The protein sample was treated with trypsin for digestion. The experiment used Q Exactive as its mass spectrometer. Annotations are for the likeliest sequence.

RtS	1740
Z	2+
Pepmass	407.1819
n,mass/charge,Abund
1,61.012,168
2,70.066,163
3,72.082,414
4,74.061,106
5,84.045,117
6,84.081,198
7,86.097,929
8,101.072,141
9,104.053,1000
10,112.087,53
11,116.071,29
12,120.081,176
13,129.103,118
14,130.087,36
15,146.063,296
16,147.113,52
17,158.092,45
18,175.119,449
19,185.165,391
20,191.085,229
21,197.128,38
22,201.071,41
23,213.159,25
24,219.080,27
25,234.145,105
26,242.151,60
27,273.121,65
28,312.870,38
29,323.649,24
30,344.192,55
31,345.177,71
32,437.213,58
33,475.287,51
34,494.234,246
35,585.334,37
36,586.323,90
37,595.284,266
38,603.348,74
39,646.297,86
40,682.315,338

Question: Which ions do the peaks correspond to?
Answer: 74.06 [T immonium] | 104.05 [M immonium] | 112.09 [R-NH3 immonium] | 120.08 [F immonium] | 158.09 [y1-NH3] | 175.12 [y1] | 191.09 [a2] | 201.07 [b2-H2O] | 219.08 [b2] | 273.12 [y2-NH3] | 437.21 [y3] | 494.23 [y4] | 595.28 [y5] | 682.32 [y6]

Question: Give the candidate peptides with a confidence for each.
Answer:
1) MSTGFDR: 0.99